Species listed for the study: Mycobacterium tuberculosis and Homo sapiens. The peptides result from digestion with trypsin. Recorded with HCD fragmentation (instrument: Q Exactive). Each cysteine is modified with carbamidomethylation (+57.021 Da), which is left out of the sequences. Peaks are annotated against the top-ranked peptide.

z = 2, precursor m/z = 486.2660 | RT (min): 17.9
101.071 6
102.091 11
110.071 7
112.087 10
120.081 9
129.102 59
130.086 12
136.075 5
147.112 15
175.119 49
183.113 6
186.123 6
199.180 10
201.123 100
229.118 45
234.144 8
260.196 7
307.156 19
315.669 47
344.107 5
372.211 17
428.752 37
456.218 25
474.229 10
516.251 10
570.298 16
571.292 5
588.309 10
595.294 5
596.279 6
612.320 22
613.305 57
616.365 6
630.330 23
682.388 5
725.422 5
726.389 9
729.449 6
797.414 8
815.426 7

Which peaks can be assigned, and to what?
175.119  y1
630.330  y5
315.669  y5++
372.211  y6++
428.752  y7++
229.118  b2
682.388  b6
797.414  b7
516.251  y4-NH3
612.320  y5-H2O
613.305  y5-NH3
307.156  y5-NH3++
726.389  y6-NH3
201.123  a2
456.218  internal PSRD
112.087  imm(R-NH3)

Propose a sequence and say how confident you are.
DLLPSRDR
Estimated confidence: very high, 99%
Close rivals: nothing close

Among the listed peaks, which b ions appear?
b2, b6 and b7.

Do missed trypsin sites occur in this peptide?
Uncut after R6; total 1.

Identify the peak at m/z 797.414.
The peak at m/z 797.414 is the ion b7, which here means the first 7 residues (DLLPSRD), charge 1+.